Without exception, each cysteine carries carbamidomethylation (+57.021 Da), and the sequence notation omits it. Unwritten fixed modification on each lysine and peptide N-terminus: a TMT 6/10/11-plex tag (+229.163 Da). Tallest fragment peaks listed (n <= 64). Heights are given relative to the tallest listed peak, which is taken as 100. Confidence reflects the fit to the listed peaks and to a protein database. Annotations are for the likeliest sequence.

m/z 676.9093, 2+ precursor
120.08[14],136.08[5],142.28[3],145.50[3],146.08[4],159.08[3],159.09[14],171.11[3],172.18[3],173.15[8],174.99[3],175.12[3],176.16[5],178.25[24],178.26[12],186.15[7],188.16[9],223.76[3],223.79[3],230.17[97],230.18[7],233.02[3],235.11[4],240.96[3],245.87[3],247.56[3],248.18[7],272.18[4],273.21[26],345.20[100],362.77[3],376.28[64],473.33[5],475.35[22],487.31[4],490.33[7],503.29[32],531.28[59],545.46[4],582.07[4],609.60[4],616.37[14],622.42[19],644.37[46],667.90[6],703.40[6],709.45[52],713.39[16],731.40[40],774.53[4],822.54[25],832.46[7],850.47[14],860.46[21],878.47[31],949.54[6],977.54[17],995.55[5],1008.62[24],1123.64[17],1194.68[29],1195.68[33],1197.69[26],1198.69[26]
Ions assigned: 120.08 imm. F, 159.09 imm. W, 230.17 tag ion, 235.11 int(SF), 345.20 b1, 376.28 y1, 475.35 y2, 503.29 a2, 531.28 b2, 616.37 a3, 622.42 y3, 644.37 b3, 667.90 prec-H2O²⁺, 703.40 a4, 709.45 y4, 713.39 b4-H2O, 731.40 b4, 822.54 y5, 850.47 a5, 860.46 b5-H2O, 878.47 b5, 949.54 a6, 977.54 b6, 1008.62 y6
Top candidate: DWLSFVK - 0.99
Modified residues: only the fixed ones
Elemental formula: C60[13C]8H103N11[15N]2O15
Matched intensity: 69%
Measured neutral mass: 1351.804 Da

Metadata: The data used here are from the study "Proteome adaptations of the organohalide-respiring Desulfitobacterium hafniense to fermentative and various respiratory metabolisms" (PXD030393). In terms of species, the sample is from Desulfitobacterium hafniense DCB-2. Experimental condition: strain: DCB-2; material: cells; extract: OFF-Gel peptide fraction; fraction: 07. Digested with trypsin. Measured on Orbitrap Fusion Lumos (HCD).